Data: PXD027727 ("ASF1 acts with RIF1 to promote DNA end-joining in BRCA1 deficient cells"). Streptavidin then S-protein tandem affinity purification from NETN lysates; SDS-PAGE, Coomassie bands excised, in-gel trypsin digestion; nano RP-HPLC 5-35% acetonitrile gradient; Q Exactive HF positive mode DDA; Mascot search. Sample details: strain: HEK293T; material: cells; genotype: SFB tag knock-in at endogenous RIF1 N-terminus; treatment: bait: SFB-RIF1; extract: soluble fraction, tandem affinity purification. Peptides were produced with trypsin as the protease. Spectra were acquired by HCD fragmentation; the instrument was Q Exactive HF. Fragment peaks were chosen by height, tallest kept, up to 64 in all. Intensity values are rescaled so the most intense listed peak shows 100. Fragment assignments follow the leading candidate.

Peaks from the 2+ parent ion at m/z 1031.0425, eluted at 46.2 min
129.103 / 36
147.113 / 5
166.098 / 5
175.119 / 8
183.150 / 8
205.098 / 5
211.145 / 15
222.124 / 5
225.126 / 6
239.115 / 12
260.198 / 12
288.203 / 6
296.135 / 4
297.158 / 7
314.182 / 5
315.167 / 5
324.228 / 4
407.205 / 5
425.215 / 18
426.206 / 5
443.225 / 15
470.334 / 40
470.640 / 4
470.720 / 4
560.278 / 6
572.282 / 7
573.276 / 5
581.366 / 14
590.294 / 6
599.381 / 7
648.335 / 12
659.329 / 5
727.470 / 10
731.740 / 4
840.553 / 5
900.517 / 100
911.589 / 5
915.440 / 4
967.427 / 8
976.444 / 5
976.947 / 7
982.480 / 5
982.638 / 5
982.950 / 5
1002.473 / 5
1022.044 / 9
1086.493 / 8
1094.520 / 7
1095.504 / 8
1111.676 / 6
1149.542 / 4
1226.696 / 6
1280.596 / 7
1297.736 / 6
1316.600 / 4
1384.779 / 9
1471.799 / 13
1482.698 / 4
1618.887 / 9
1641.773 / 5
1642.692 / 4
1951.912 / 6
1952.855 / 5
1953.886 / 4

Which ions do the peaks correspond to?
{"147.113": "y1 +K", "260.198": "y2 +I", "470.334": "y4 +PI", "599.381": "y5 +E", "727.470": "y6 +K", "840.553": "y7 +L", "911.589": "y8 +A", "982.638": "y9 +A", "1111.676": "y10 +E", "1226.696": "y11 +D", "1297.736": "y12 +A", "1384.779": "y13 +S", "1471.799": "y14 +S", "1618.887": "y15 +F", "315.167": "b3 +EGK", "443.225": "b4 +Q", "590.294": "b5 +F", "129.103": "y1-H2O", "581.366": "y5-H2O", "297.158": "b3-H2O", "425.215": "b4-H2O", "572.282": "b5-H2O", "573.276": "b5-NH3", "1316.600": "b13-H2O", "1022.044": "precursor-H2O(2+)", "314.182": "int GKQ", "324.228": "int PII"}

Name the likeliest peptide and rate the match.
EGKQFSSADEAALKEPIIK
Probability: 90%

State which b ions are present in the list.
b3, b4 and b5.

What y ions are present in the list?
y1, y2, y4, y5, y6, y7, y8, y9, y10, y11, y12, y13, y14 and y15.

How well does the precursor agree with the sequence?
By calculation the m/z is 1031.0468, which means an error of -4.1 ppm.

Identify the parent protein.
Methylcrotonoyl-CoA carboxylase beta chain, mitochondrial (MCCC2, Q9HCC0), residues 493 to 511.